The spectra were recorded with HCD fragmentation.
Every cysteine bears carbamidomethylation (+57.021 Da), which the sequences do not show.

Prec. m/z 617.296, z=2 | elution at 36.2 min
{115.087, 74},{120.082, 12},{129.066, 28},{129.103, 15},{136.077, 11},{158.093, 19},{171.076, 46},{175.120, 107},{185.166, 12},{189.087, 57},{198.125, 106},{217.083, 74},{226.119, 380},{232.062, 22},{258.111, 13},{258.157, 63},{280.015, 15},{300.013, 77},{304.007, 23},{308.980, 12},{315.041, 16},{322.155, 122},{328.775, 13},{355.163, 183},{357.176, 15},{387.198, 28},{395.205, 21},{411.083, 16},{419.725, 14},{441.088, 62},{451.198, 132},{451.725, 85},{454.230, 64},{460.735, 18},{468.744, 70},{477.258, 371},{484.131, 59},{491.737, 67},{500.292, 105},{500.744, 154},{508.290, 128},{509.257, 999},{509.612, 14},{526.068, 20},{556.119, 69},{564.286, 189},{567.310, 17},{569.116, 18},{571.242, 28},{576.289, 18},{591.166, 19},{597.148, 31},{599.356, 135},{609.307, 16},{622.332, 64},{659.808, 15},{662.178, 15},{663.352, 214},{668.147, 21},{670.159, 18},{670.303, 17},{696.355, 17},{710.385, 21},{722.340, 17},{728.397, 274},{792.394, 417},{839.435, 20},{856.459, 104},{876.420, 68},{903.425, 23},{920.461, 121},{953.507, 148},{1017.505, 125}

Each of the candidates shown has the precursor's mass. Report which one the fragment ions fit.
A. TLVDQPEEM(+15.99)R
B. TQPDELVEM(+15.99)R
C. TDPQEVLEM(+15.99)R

Answer: C, TDPQEVLEM(+15.99)R. The number of matched b and y ions is 3 for A, 6 for B and 13 for C.

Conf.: secure
Peaks accounted for:
  509.257 y8^2
  792.394 y6
  226.119 PQ internal
  477.258 y8-CH4SO^2
  728.397 y6-CH4SO
  663.352 y5
  564.286 y4
  355.163 PQE internal
  500.744 y8-NH3^2
  953.507 y8-CH4SO
  599.356 y5-CH4SO
  451.198 y3
  1017.505 y8
  322.155 y2
  920.461 y7
  175.120 y1
  198.125 PQ-CO internal
  856.459 y7-CH4SO
  451.725 y7-H2O^2
  217.083 b2
  454.230 PQEV internal
  258.157 y2-CH4SO
  189.087 a2
  571.242 b5
  387.198 y3-CH4SO
  903.425 y7-NH3
  158.093 y1-NH3
  460.735 y7^2
  696.355 PQEVLE internal
  670.303 b6
  357.176 QEV internal
  258.111 QE internal